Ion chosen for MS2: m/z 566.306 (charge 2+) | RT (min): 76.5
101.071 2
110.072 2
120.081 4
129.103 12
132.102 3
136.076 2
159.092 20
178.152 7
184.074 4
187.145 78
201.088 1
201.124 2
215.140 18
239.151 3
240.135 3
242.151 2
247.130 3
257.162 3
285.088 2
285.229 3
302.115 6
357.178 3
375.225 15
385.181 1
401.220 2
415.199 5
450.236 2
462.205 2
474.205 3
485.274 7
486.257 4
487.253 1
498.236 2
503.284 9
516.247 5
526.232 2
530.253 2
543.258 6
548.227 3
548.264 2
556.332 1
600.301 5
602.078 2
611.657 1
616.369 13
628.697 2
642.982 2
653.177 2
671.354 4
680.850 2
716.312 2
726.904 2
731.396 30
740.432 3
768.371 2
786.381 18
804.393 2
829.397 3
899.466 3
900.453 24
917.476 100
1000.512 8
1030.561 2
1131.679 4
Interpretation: TLWDIQKDL [secure, 99%]
Modifications: none
Intensity explained: 77%
Source protein: L-lactate dehydrogenase B chain (LDHB, P07195)
Location: 323-331
Measured neutral mass: 1130.597 Da
Interpreted peaks:
mz,ion
101.071,immonium Q
132.102,y1
159.092,immonium W
187.145,a2
215.140,b2
242.151,int IQ
247.130,y2
257.162,int QK
302.115,int WD
357.178,int DIQ
375.225,y3
401.220,b3
415.199,int LWD
450.236,y7-H2O^2
485.274,y4-H2O
486.257,y4-NH3
498.236,b4-H2O
503.284,y4
516.247,b4
543.258,int WDIQ
616.369,y5
731.396,y6
899.466,y7-H2O
900.453,y7-NH3
917.476,y7
1000.512,b8
1030.561,y8

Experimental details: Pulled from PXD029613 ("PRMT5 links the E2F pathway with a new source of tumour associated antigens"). The sample was taken from Homo sapiens. Protease treatment was omitted before the peptides were measured. For these measurements the instrument was Orbitrap Fusion Lumos.